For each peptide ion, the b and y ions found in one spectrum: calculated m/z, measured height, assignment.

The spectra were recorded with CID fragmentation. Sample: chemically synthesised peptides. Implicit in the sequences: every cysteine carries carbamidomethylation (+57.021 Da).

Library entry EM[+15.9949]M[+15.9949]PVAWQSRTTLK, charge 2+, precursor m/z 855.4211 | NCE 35
	361.245  7.1 [y3]
	595.338  7.1 [y10^2+]
	620.242  14.3 [b5]
	643.864  35.7 [y11^2+]
	691.279  7.1 [b6]
	705.425  21.4 [y6]
	717.382  21.4 [y12^2+]
	782.368  100.0 [b13^2+]
	833.484  57.1 [y7]
	1019.563  28.6 [y8]
	1090.600  28.6 [y9]
	1286.722  28.6 [y11]

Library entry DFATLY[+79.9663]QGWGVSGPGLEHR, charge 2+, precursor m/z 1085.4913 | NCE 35
	312.178  4.0 [y2]
	334.140  1.0 [b3]
	435.187  13.0 [b4]
	441.220  7.0 [y3]
	476.254  2.0 [y9^2+]
	548.271  5.0 [b5]
	554.305  8.0 [y4]
	611.326  5.0 [y5]
	626.315  4.0 [y12^2+]
	690.344  4.0 [y13^2+]
	708.379  35.0 [y6]
	765.400  67.0 [y7]
	791.301  7.0 [b6]
	811.859  14.0 [y14^2+]
	852.432  100.0 [y8]
	868.401  18.0 [y15^2+]
	918.925  7.0 [y16^2+]
	919.360  34.0 [b7]
	951.501  21.0 [y9]
	954.444  27.0 [y17^2+]
	976.381  8.0 [b8]
	998.435  4.0 [b18^2+]
	1008.522  68.0 [y10]
	1027.978  89.0 [y18^2+]
	1162.460  8.0 [b9]
	1194.601  27.0 [y11]
	1219.482  6.0 [b10]
	1251.623  57.0 [y12]
	1318.550  21.0 [b11]
	1379.682  30.0 [y13]
	1405.582  6.0 [b12]
	1462.604  4.0 [b13]
	1559.657  2.0 [b14]
	1616.678  1.0 [b15]
	1622.711  17.0 [y14]
	1729.762  2.0 [b16]
	1735.795  5.0 [y15]
	1836.843  3.0 [y16]
	1858.805  3.0 [b17]
	1995.864  10.0 [b18]

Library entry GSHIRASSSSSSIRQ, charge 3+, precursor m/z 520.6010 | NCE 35
	282.120  7.0 [b3]
	295.666  4.7 [y5^2+]
	303.178  9.3 [y2]
	311.675  7.0 [b6^2+]
	339.182  4.7 [y6^2+]
	355.191  20.9 [b7^2+]
	395.204  7.0 [b4]
	398.707  23.3 [b8^2+]
	416.262  14.0 [y3]
	442.223  30.2 [b9^2+]
	485.739  25.6 [b10^2+]
	503.294  100.0 [y4]
	505.249  25.6 [y10^2+]
	529.255  4.7 [b11^2+]
	551.305  2.3 [b5]
	572.771  9.3 [b12^2+]
	583.300  30.2 [y11^2+]
	590.326  62.8 [y5]
	622.342  9.3 [b6]
	629.313  4.7 [b13^2+]
	677.358  46.5 [y6]
	707.363  34.9 [b14^2+]
	708.371  9.3 [y13^2+]
	709.374  4.7 [b7]
	764.390  18.6 [y7]
	796.406  11.6 [b8]
	851.422  9.3 [y8]
	883.438  2.3 [b9]
	938.454  4.7 [y9]
	1009.491  2.3 [y10]

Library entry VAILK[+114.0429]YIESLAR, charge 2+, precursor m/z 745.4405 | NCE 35
	246.156  10.0 [y2]
	284.197  10.0 [b3]
	359.240  9.0 [y3]
	397.281  5.0 [b4]
	446.272  48.0 [y4]
	522.808  1.0 [b8^2+]
	547.304  20.0 [y8^2+]
	566.324  2.0 [b9^2+]
	575.315  49.0 [y5]
	603.846  62.0 [y9^2+]
	622.866  4.0 [b10^2+]
	639.419  45.0 [b5]
	658.385  51.0 [b11^2+]
	660.388  55.0 [y10^2+]
	688.399  70.0 [y6]
	695.906  12.0 [y11^2+]
	802.482  17.0 [b6]
	851.462  100.0 [y7]
	915.566  25.0 [b7]
	1044.609  28.0 [b8]
	1093.600  41.0 [y8]
	1131.641  9.0 [b9]
	1206.684  14.0 [y9]
	1244.725  14.0 [b10]
	1315.762  17.0 [b11]
	1319.768  3.0 [y10]

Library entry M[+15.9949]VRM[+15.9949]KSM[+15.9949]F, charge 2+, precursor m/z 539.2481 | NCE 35
	166.086  2.0 [y1]
	247.111  3.0 [b2]
	313.122  14.1 [y2]
	339.675  5.1 [b5^2+]
	383.191  11.1 [b6^2+]
	400.154  15.1 [y3]
	403.212  8.1 [b3]
	416.196  22.2 [y6^2+]
	456.709  48.5 [b7^2+]
	465.730  100.0 [y7^2+]
	528.249  4.0 [y4]
	550.248  5.1 [b4]
	675.284  3.0 [y5]
	678.343  38.4 [b5]
	765.375  16.2 [b6]
	831.385  6.1 [y6]

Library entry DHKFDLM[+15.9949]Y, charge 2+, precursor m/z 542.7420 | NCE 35
	182.081  14.3 [y1]
	253.093  34.7 [b2]
	329.117  18.4 [y2]
	378.687  4.1 [b6^2+]
	381.188  6.1 [b3]
	442.201  10.2 [y3]
	452.205  100.0 [b7^2+]
	485.229  40.8 [y7^2+]
	528.257  10.2 [b4]
	643.283  16.3 [b5]
	704.296  8.2 [y5]
	756.367  24.5 [b6]
	832.391  38.8 [y6]
	903.403  26.5 [b7]

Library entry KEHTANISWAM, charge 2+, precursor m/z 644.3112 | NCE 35
	221.095  7.0 [y2]
	258.145  6.0 [b2]
	284.148  1.0 [b5^2+]
	395.204  5.0 [b3]
	397.711  1.0 [b7^2+]
	407.175  6.0 [y3]
	441.227  3.0 [b8^2+]
	494.207  9.0 [y4]
	496.251  4.0 [b4]
	534.267  33.0 [b9^2+]
	567.289  15.0 [b5]
	569.786  100.0 [b10^2+]
	580.264  5.0 [y10^2+]
	607.291  4.0 [y5]
	681.331  7.0 [b6]
	721.334  4.0 [y6]
	792.371  3.0 [y7]
	794.416  35.0 [b7]
	881.448  20.0 [b8]
	893.419  5.0 [y8]
	1030.477  4.0 [y9]
	1067.527  21.0 [b9]
	1138.564  6.0 [b10]
	1159.520  2.0 [y10]

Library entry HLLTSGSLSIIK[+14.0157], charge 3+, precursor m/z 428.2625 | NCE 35
	161.128  7.0 [y1]
	182.621  1.0 [b3^2+]
	233.145  4.0 [b4^2+]
	237.668  4.0 [y4^2+]
	251.150  3.0 [b2]
	274.213  17.0 [y2]
	276.661  2.0 [b5^2+]
	294.210  10.0 [y5^2+]
	305.171  6.0 [b6^2+]
	337.726  19.0 [y6^2+]
	348.687  18.0 [b7^2+]
	364.234  8.0 [b3]
	366.237  17.0 [y7^2+]
	387.297  30.0 [y3]
	405.229  46.0 [b8^2+]
	409.753  100.0 [y8^2+]
	448.745  28.0 [b9^2+]
	460.277  2.0 [y9^2+]
	465.282  8.0 [b4]
	474.329  91.0 [y4]
	505.287  7.0 [b10^2+]
	516.819  9.0 [y10^2+]
	552.314  13.0 [b5]
	561.830  20.0 [b11^2+]
	573.361  2.0 [y11^2+]
	587.413  19.0 [y5]
	609.336  11.0 [b6]
	674.445  7.0 [y6]
	696.367  13.0 [b7]
	731.466  5.0 [y7]
	809.452  3.0 [b8]

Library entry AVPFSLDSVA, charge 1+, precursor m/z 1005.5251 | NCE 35
	502.266  1.0 [b5]
	615.350  2.0 [b6]
	730.377  7.0 [b7]
	817.409  21.0 [b8]
	835.420  45.0 [y8]
	916.477  100.0 [b9]

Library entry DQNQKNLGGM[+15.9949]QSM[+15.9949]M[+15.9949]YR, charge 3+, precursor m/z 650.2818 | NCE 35
	244.093  12.0 [b2]
	338.182  7.0 [y2]
	358.136  2.0 [b3]
	360.146  2.0 [y5^2+]
	421.212  3.0 [b7^2+]
	424.175  6.0 [y6^2+]
	449.723  2.0 [b8^2+]
	478.233  3.0 [b9^2+]
	485.218  11.0 [y3]
	486.194  11.0 [b4]
	497.693  12.0 [y7^2+]
	526.204  17.0 [y8^2+]
	551.751  8.0 [b10^2+]
	554.715  20.0 [y9^2+]
	611.257  21.0 [y10^2+]
	614.289  6.0 [b5]
	615.780  19.0 [b11^2+]
	632.253  24.0 [y4]
	659.296  6.0 [b12^2+]
	668.278  7.0 [y11^2+]
	719.285  38.0 [y5]
	728.332  7.0 [b6]
	732.326  34.0 [y12^2+]
	732.814  6.0 [b13^2+]
	796.355  19.0 [y13^2+]
	806.332  7.0 [b14^2+]
	841.416  19.0 [b7]
	847.344  28.0 [y6]
	853.376  100.0 [y14^2+]
	887.863  14.0 [b15^2+]
	898.438  11.0 [b8]
	955.459  7.0 [b9]
	994.379  2.0 [y7]
	1051.401  4.0 [y8]
	1102.495  4.0 [b10]
	1108.422  6.0 [y9]

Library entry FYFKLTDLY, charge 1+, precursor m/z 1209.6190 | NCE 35
	458.207  7.0 [b3]
	586.302  7.0 [b4]
	699.386  20.0 [b5]
	752.419  6.0 [y6]
	800.434  13.0 [b6]
	899.487  9.0 [y7]
	915.461  43.0 [b7]
	1028.545  100.0 [b8]